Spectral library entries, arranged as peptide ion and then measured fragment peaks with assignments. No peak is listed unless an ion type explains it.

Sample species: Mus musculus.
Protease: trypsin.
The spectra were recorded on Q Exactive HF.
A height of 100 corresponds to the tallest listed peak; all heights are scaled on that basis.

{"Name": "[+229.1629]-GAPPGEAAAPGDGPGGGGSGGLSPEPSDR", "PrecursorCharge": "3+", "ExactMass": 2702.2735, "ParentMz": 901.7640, "x": [155.082,175.119,212.103,230.170,270.108,284.124,287.191,327.130,330.233,355.161,358.229,381.176,452.213,455.281,457.204,474.230,523.251,609.356,700.326,710.403,738.398,787.358,809.435,852.475,880.472,923.514,951.510,957.464,1014.484,1101.518,1158.537,1215.561,1272.583,1329.604,1426.655,1483.676,1752.776], "height": [13,58,10,42,22,11,18,17,28,7,100,24,20,27,23,94,20,46,47,12,82,32,52,14,63,16,47,10,19,8,13,12,12,11,9,24,11], "assignment": ["int PG","y1","int GPG","cleaved tag","int PGD","int PGE","b1","int PGDG","a2","int PGEA","b2","int PPGE","int PPGEA","b3","y4-NH3","y4","int PPGEAA","b5","y6","a6","b6","y7","b7","a8","b8","a9","b9","y9","y10","y11","y12","y13","y14","y15","y16","y17","y20"]}
Est. probability: 0.99